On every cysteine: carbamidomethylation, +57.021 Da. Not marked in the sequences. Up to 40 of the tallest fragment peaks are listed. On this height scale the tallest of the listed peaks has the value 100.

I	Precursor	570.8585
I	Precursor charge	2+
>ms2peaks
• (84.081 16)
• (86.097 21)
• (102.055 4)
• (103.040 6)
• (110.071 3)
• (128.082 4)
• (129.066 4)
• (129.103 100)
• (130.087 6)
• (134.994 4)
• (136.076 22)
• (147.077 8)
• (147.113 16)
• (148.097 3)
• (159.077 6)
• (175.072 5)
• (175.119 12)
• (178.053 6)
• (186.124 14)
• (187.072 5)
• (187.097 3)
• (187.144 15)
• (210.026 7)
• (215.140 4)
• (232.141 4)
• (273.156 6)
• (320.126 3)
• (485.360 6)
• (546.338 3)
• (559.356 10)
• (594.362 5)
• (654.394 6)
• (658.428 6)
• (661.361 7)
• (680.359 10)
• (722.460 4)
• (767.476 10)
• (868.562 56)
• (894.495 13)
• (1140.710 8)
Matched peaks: 84.081 = immonium K-NH3 | 86.097 = immonium L/I | 129.103 = y1-H2O | 130.087 = y1-NH3 | 147.113 = y1 | 273.156 = b3 | 559.356 = y6 | 658.428 = y7 | 868.562 = y9 | 1140.710 = precursor
Assignment: SGKPLVGGGIKK
Confidence: good
Mods: none
Error: -0.2 ppm
Explained intensity: 54%
Bonds covered: 4 of 11
Source protein: Translation machinery-associated protein 7 (TMA7, Q3E764)
Residues: 49-60
Taxon: Saccharomyces cerevisiae
Precursor neutral mass: 1139.702 Da

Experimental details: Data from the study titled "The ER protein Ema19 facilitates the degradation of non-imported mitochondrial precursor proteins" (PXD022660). The study's record names Chlamydomonas reinhardtii and Saccharomyces cerevisiae. Sample conditions: material: cell lysate; medium: full medium with 2% glucose; extract: GFP-Trap co-immunoprecipitation, on-bead tryptic digest. The peptides come from proteins digested with trypsin. Tandem mass spectra were obtained on Q Exactive HF. Fragment m/z values are singly charged equivalents where a charge could be assigned, and as recorded otherwise.